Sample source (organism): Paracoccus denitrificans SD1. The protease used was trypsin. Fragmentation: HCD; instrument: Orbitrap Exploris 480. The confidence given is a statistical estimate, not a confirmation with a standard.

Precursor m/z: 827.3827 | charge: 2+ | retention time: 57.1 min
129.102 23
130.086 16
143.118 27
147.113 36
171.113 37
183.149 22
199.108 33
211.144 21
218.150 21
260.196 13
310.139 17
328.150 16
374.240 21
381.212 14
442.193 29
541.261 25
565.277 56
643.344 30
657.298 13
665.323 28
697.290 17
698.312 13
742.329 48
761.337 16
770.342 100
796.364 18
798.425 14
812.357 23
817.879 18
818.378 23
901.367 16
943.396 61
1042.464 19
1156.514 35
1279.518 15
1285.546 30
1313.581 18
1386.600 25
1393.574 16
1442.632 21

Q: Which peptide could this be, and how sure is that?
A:
* GLPTENVM(+15.99)NDWYAK (95%)

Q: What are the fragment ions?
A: y7 943.40 | y12(2+) 742.33 | b2 171.11 | y1 147.11 | y9 1156.51 | y10 1285.55 | PTEN internal 442.19 | a2 143.12 | y11 1386.60 | PTENV internal 541.26 | p-H2O(2+) 818.38 | y1-H2O 129.10 | y2 218.15 | y8 1042.46 | y6 796.36 | PTE-H2O internal 310.14 | PTE internal 328.15 | y1-NH3 130.09 | y3 381.21

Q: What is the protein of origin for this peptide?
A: Extracellular solute-binding protein, family 5 (Pden_1328, A1B1N9), residues 514 to 527 (other genes whose proteins hold it: 1).

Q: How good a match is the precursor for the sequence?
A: The m/z calculates to 827.3825, so the error is +0.2 ppm.

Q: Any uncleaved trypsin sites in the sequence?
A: Missed cleavages: none.